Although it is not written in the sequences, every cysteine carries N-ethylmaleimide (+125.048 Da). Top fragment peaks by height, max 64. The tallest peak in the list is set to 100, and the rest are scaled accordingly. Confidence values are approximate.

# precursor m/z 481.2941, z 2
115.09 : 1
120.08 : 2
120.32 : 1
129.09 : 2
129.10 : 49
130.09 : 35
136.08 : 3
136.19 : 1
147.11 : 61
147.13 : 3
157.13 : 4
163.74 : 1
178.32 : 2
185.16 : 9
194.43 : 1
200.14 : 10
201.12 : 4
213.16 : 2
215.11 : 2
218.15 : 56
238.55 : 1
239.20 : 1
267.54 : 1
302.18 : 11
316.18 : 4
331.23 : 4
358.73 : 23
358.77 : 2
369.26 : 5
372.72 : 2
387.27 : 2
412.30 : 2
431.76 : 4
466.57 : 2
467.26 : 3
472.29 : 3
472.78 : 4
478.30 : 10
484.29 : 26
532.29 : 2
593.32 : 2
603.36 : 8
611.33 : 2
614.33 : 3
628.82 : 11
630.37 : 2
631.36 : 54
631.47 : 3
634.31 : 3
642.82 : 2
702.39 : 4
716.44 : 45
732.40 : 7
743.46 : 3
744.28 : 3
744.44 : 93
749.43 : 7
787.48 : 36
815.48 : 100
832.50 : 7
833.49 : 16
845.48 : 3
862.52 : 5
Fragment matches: imm F 120.08; y1-H2O 129.10; y1-NH3 130.09; y1 147.11; a2 185.16; y2-H2O 200.14; y2-NH3 201.12; b2 213.16; y2 218.15; b5++ 316.18; y3 331.23; b3 369.26; b6++ 372.72; y7++ 431.76; b4-NH3 467.26; prec-H2O++ 472.29; prec-NH3++ 472.78; y4 478.30; b4 484.29; internal IRDF 532.29; y5 593.32; a5 603.36; b5-NH3 614.33; b5 631.36; a6 716.44; y6-NH3 732.40; b6 744.44; y6 749.43; a7 787.48; b7 815.48; y7-NH3 845.48; y7 862.52
Match: VIRDFIAK
Estimated probability: 99%
Calculated mass: 960.5757 Da; Error: -2.1 ppm; Share of listed intensity explained: 84%; Backbone bonds with an ion: 7 of 7; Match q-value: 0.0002; Neutral mass: 960.574 Da; Residues whose order the peaks leave open: none

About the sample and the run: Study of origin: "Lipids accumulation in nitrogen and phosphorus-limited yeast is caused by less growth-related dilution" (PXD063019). The study's record names Yarrowia lipolytica and Rhodotorula toruloides. Recorded for this sample: strain: IFO0880; material: cells; method: label-free data-dependent acquisition, Orbitrap Fusion Lumos. Proteolysis was carried out with trypsin. Fragment ions were generated by HCD.